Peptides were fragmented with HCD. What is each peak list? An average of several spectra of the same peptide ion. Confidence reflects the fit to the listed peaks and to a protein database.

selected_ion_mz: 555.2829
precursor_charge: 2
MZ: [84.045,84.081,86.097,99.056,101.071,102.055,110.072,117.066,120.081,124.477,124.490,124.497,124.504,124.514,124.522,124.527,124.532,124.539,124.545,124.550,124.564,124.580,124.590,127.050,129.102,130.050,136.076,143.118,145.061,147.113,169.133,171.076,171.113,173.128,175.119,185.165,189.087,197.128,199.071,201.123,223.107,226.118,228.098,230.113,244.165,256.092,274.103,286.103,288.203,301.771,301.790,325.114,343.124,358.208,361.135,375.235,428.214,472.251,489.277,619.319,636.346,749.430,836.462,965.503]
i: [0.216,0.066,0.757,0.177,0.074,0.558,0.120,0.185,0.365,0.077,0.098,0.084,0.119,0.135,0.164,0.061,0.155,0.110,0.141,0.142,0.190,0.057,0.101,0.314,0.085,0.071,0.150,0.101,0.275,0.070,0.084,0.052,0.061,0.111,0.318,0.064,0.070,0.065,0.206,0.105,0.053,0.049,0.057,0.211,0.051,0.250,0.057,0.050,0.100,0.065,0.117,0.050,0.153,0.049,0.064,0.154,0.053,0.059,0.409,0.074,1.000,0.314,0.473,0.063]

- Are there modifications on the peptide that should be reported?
  No, there is none to report.

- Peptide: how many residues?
  The peptide has 10 residues.

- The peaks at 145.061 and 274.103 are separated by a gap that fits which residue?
  The peaks are 129.042 apart, matching glutamate (E) with residue mass 129.043.

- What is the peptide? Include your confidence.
  GSESLFNSLR 99%

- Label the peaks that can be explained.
  Imm-E-18 = 84.045, Imm-L/I = 86.097, Imm-E = 102.055, a2 = 117.066, Imm-F = 120.081, b2-18 = 127.050, b2 = 145.061, SL-28 internal = 173.128, y1 = 175.119, SL internal = 201.123, b3-18 = 256.092, b3 = 274.103, y2 = 288.203, b4-18 = 343.124, y3-17 = 358.208, b4 = 361.135, y3 = 375.235, y4-17 = 472.251, y4 = 489.277, y5-17 = 619.319, y5 = 636.346, y6 = 749.430, y7 = 836.462, y8 = 965.503

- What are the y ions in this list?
  y1, y2, y3, y4, y5, y6, y7 and y8.

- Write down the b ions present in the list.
  b2, b3 and b4.